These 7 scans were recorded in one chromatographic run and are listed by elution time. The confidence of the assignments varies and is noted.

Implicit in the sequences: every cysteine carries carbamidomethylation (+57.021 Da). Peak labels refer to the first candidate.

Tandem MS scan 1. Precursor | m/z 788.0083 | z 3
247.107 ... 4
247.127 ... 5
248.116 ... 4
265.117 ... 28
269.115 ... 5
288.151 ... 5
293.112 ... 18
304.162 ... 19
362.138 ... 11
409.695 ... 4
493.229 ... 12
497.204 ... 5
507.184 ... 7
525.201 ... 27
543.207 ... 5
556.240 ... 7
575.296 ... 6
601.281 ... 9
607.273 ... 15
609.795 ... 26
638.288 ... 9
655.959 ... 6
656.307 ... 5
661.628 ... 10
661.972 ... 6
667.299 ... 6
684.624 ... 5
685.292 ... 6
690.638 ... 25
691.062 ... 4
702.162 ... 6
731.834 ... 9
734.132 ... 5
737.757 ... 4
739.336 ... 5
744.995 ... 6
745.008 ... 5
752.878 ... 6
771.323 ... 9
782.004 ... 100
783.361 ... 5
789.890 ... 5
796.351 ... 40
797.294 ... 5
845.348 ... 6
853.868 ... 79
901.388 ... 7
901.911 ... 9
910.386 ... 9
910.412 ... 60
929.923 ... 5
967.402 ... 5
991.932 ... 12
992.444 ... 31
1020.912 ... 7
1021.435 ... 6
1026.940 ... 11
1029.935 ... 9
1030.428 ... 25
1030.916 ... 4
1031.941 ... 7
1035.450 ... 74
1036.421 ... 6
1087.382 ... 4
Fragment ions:
- 304.162: y2 +ER
- 575.296: y4 +RD
- 288.151: y4²⁺
- 409.695: y6²⁺ +QD
- 609.795: y10²⁺
- 667.299: y11²⁺ +D
- 731.834: y12²⁺ +E
- 796.351: y13²⁺ +E
- 853.868: y14²⁺ +D
- 910.412: y15²⁺ +L
- 991.932: y16²⁺ +Y
- 661.628: y16³⁺
- 1035.450: y17²⁺ +S
- 690.638: y17³⁺
- 744.995: y18³⁺ +Y
- 293.112: b2 +EY
- 543.207: b4 +SY
- 771.323: b6 +LD
- 1029.935: b17²⁺
- 493.229: y8-H2O²⁺
- 601.281: y10-NH3²⁺
- 845.348: y14-NH3²⁺
- 901.388: y15-H2O²⁺
- 1026.940: y17-NH3²⁺
- 362.138: b3-H2O
- 525.201: b4-H2O
- 638.288: b5-H2O
- 1020.912: b17-H2O²⁺
- 1021.435: b17-NH3²⁺
- 265.117: a2
- 782.004: prec-H2O³⁺
Proposed peptides:
#1 EYSYLDEEDKSQGQDRDER [0.99]
Mods: none
Bonds covered: 12 of 18

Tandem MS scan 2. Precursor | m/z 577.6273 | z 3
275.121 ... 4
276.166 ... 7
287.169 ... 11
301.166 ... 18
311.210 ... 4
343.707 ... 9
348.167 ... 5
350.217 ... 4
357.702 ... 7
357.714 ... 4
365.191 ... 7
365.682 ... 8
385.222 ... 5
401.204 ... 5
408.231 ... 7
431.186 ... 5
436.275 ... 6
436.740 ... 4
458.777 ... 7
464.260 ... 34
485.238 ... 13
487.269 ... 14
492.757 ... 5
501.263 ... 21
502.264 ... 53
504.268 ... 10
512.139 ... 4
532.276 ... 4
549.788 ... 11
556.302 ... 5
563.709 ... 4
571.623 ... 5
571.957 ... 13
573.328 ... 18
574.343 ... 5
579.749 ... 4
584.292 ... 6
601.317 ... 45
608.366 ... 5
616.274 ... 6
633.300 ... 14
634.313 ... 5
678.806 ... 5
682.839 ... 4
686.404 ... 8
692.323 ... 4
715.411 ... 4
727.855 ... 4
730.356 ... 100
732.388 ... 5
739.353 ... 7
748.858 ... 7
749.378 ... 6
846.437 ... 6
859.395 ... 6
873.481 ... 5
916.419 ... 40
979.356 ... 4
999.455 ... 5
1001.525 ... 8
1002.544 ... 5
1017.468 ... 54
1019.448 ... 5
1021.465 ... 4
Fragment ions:
- 276.166: y2 +TR
- 502.264: y4 +PE
- 633.300: y5 +M
- 730.356: y6 +P
- 365.682: y6²⁺
- 859.395: y7 +E
- 916.419: y8 +G
- 1017.468: y9 +T
- 634.313: y11²⁺ +HL
- 350.217: b3 +HVI
- 464.260: b4 +N
- 601.317: b5 +H
- 301.166: b5²⁺
- 357.702: b6²⁺ +L
- 408.231: b7²⁺ +T
- 436.740: b8²⁺ +G
- 1001.525: b9 +E
- 501.263: b9²⁺
- 549.788: b10²⁺ +P
- 485.238: y4-NH3
- 616.274: y5-NH3
- 999.455: y9-H2O
- 739.353: y13-NH3²⁺
- 584.292: b5-NH3
- 492.757: b9-NH3²⁺
- 573.328: a5
- 571.623: prec-H2O³⁺
- 571.957: prec-NH3³⁺
- 365.191: int(INH)
- 401.204: int(LTGE)
Proposed peptides:
#1 HVINHLTGEPMPETR [0.99]
Mods: none
Bonds covered: 10 of 14

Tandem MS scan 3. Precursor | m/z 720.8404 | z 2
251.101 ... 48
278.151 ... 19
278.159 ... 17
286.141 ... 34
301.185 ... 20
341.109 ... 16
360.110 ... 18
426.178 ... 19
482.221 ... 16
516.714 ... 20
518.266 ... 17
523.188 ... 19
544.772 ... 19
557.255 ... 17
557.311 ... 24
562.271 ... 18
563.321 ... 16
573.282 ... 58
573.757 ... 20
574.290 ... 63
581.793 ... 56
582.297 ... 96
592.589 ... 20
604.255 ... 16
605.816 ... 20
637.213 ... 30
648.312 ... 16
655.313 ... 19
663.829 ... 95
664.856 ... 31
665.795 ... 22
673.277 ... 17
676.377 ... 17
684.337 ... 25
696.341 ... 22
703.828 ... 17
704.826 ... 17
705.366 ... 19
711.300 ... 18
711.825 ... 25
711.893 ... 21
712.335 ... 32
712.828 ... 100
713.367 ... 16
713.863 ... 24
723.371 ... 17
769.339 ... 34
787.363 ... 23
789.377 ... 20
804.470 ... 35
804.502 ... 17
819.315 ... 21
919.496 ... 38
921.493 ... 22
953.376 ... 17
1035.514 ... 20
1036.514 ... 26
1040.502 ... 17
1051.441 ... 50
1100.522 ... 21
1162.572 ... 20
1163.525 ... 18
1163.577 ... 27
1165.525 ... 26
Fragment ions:
- 278.151: y2 +MK
- 676.377: y6
- 804.470: y7 +K
- 919.496: y8 +D
- 1162.572: y10 +QD
- 581.793: y10²⁺
- 637.213: b5
- 1163.525: b10
- 573.282: y10-NH3²⁺
- 819.315: b7-NH3
- 516.714: b9-H2O²⁺
- 573.757: b10-NH3²⁺
- 251.101: a2
- 711.825: prec-H2O²⁺
- 712.335: prec-NH3²⁺
- 286.141: int(ADV)
- 1163.577: y10 iso1
Proposed peptides:
#1 DYQDDKADVIMK [0.90]
Mods: none
Bonds covered: 5 of 11

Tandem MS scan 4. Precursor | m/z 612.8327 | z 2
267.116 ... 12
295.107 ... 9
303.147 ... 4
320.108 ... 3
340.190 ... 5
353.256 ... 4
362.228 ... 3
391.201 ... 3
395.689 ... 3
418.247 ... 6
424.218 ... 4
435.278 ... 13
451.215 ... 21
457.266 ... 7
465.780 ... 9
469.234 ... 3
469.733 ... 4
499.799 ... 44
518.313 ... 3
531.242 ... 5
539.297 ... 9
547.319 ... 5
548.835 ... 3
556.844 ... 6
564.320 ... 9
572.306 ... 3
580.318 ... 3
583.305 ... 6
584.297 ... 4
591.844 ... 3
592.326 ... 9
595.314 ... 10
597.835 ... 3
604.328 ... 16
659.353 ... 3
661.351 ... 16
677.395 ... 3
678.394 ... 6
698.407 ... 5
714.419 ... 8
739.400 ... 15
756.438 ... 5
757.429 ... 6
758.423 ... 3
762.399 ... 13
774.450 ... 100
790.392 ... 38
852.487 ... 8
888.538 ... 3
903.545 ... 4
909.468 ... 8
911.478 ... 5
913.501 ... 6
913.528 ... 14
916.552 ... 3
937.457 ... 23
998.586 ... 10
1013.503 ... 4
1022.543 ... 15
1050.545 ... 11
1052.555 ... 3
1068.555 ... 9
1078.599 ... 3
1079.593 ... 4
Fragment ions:
- 435.278: y3 +FLR
- 564.320: y4 +E
- 677.395: y5 +I
- 774.450: y6 +P
- 465.780: y7²⁺ +R
- 547.319: y8²⁺ +Y
- 295.107: b2 +MY
- 451.215: b3 +R
- 661.351: b5 +PI
- 790.392: b6 +E
- 937.457: b7 +F
- 469.234: b7²⁺
- 1050.545: b8 +L
- 418.247: y3-NH3
- 756.438: y6-H2O
- 757.429: y6-NH3
- 913.528: y7-NH3
- 457.266: y7-NH3²⁺
- 531.242: b4-NH3
- 267.116: a2
- 762.399: a6
- 909.468: a7
- 604.328: prec-NH3²⁺
- 340.190: int(PIE)
Proposed peptides:
#1 MYRPIEFLR [0.65]
#2 MYRPIEFIR [0.35]

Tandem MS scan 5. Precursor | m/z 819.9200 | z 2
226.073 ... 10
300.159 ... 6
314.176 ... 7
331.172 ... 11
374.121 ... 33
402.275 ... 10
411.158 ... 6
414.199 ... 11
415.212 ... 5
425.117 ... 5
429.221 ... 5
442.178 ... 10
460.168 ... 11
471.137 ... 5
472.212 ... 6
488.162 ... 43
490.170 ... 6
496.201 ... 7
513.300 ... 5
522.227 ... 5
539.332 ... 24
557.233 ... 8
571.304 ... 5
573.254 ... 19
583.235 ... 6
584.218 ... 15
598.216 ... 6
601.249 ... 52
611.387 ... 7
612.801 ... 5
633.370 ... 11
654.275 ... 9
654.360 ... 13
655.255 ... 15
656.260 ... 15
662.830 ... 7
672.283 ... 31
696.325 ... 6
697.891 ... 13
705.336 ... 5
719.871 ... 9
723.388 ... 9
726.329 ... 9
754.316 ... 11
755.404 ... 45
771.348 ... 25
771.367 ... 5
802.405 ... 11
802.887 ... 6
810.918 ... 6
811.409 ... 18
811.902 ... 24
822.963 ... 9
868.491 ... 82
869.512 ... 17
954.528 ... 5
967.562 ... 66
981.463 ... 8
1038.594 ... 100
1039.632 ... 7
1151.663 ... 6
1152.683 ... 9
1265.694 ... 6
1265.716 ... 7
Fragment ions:
- 402.275: y4
- 539.332: y5 +H
- 654.360: y6 +D
- 755.404: y7 +T
- 868.491: y8 +I
- 967.562: y9 +V
- 1038.594: y10 +A
- 1151.663: y11 +L
- 1265.716: y12 +N
- 633.370: y12²⁺
- 697.891: y13²⁺ +E
- 374.121: b3 +DEE
- 488.162: b4 +N
- 601.249: b5 +L
- 672.283: b6 +A
- 771.348: b7 +V
- 471.137: b4-NH3
- 583.235: b5-H2O
- 584.218: b5-NH3
- 654.275: b6-H2O
- 655.255: b6-NH3
- 754.316: b7-NH3
- 460.168: a4
- 573.254: a5
- 810.918: prec-H2O²⁺
- 811.409: prec-NH3²⁺
Proposed peptides:
#1 DEENLAVITDHGVVK [0.99]
Mods: none
Bonds covered: 10 of 14

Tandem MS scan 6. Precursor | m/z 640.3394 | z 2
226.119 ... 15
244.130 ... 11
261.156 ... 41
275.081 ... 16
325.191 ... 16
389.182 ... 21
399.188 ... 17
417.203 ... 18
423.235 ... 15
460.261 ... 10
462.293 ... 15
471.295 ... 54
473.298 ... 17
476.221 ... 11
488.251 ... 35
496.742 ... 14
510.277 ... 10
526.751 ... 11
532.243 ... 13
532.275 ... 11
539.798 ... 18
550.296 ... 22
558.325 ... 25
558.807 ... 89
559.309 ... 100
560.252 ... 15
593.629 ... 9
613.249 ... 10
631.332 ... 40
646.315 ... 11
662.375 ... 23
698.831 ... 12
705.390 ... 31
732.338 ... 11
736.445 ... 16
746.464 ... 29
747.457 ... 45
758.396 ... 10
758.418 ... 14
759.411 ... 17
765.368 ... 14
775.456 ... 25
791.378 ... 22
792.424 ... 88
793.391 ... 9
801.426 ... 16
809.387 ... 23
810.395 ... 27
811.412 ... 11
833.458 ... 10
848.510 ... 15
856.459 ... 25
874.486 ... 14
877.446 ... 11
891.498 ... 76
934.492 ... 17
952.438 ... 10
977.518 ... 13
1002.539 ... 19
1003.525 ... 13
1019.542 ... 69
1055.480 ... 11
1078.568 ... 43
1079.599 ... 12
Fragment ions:
- 261.156: y2 +NK
- 471.295: y4 +PI
- 558.325: y5 +S
- 705.390: y6 +F
- 792.424: y7 +S
- 891.498: y8 +V
- 1019.542: y9 +Q
- 510.277: y9²⁺
- 558.807: y10²⁺ +P
- 389.182: b3 +YPQ
- 488.251: b4 +V
- 809.387: b7 +SFS
- 244.130: y2-NH3
- 1002.539: y9-NH3
- 550.296: y10-NH3²⁺
- 791.378: b7-H2O
- 631.332: prec-H2O²⁺
- 226.119: int(PQ)
- 646.315: int(PQVSFS)
- 559.309: y10²⁺ iso1
Proposed peptides:
#1 YPQVSFSPINK [0.99]
Mods: none
Bonds covered: 8 of 10

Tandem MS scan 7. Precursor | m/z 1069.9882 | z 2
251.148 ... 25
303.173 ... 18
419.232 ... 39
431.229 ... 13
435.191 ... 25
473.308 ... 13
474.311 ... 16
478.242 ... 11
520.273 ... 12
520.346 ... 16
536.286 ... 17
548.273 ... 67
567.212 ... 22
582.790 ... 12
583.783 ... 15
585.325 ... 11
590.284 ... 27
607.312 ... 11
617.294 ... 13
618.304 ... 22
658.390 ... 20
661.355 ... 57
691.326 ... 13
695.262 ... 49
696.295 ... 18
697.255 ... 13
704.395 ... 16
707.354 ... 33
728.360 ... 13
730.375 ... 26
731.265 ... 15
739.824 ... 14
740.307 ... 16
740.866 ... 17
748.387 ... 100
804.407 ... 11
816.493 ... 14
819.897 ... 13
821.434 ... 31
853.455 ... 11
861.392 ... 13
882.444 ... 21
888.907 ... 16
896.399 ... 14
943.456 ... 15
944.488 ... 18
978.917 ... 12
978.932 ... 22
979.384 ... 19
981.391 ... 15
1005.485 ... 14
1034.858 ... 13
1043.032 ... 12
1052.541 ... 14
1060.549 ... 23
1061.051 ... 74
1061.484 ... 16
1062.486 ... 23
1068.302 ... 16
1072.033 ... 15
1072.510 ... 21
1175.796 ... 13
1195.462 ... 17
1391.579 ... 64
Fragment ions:
- 695.262: y5
- 979.384: y7 +FH
- 1195.462: y9 +TD
- 1391.579: y11 +PV
- 696.295: y11²⁺
- 739.824: y12²⁺ +S
- 896.399: y15²⁺ +AEL
- 419.232: b4
- 548.273: b5 +E
- 661.355: b6 +L
- 748.387: b7 +S
- 730.375: b7-H2O
- 520.273: a5
- 1061.484: prec-NH3²⁺
Proposed peptides:
#1 AIYAELSPVTDFHEACCR [0.90]
Mods: only the fixed ones
Bonds covered: 8 of 17

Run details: Species sampled: Adineta vaga. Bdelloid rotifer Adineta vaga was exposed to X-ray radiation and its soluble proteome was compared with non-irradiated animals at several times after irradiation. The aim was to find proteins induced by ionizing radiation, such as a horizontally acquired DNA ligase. Experimental condition: material: whole animal soluble protein extract. Digestion enzyme: trypsin. Spectra from timsTOF Pro.